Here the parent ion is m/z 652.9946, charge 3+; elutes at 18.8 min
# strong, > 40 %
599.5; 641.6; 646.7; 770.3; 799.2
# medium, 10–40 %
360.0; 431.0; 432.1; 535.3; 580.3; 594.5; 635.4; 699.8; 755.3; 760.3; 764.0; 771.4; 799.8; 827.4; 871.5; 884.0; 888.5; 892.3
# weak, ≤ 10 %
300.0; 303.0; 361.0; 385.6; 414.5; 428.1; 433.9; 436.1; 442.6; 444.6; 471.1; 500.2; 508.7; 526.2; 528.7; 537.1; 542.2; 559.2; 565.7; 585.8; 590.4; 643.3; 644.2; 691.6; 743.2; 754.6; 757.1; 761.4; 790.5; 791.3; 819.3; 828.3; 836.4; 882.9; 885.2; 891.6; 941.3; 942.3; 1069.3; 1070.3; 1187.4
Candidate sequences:
1) [TMT6plex]-DSPLQGGGQQNSQAGQR: very high
Modifications: a TMT 6/10/11-plex tag on the N-terminus
Chemical formula: C75[13C]4H130N27[15N]O30
Theoretical neutral mass: 1955.9612 Da
Mass error: +0.4 ppm
Intensity explained: 55%
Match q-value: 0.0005
Measured neutral mass: 1955.962 Da
What each peak is:
| m/z | ion |
|---|---|
| 303.0 | y2 |
| 360.0 | y3 |
| 361.0 | y3 M+1 |
| 431.0 | y4 |
| 444.6 | y8^2+ |
| 471.1 | b8^2+ |
| 508.7 | y9^2+ |
| 526.2 | b9-H2O^2+ |
| 535.3 | b9^2+ |
| 537.1 | y10^2+ |
| 542.2 | y5-NH3 |
| 559.2 | y5 |
| 565.7 | y11^2+ |
| 594.5 | y12^2+ |
| 599.5 | b10^2+ |
| 699.8 | b12^2+ |
| 743.2 | y7-NH3 |
| 760.3 | y7 |
| 761.4 | y7 M+1 |
| 764.0 | b13^2+ |
| 770.3 | b5 |
| 771.4 | b5 M+1 |
| 790.5 | b14-H2O^2+ |
| 799.2 | b14^2+ |
| 827.4 | b6 |
| 828.3 | b6 M+1 |
| 882.9 | b16-H2O^2+ |
| 888.5 | y8 |
| 892.3 | b16^2+ |
| 941.3 | b8 |
| 942.3 | b8 M+1 |
| 1069.3 | b9 |
| 1070.3 | b9 M+1 |
| 1187.4 | y12 |

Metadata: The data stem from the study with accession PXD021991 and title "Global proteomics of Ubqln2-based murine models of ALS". Organisms in this study: Homo sapiens and Mus musculus. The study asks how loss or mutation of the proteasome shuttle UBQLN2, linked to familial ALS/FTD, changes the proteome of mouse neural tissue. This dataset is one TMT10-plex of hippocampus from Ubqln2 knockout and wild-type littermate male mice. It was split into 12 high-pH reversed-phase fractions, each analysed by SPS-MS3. The sample: material: hippocampus; tmt channels: Ubqln2 knockout and wild type littermates mixed; method: TMT10-plex SPS-MS3, Orbitrap Fusion; fraction: 8. Enzymatic digestion was performed using trypsin. Precursors were fragmented using CID. Fragment tolerance: 0.5 m/z.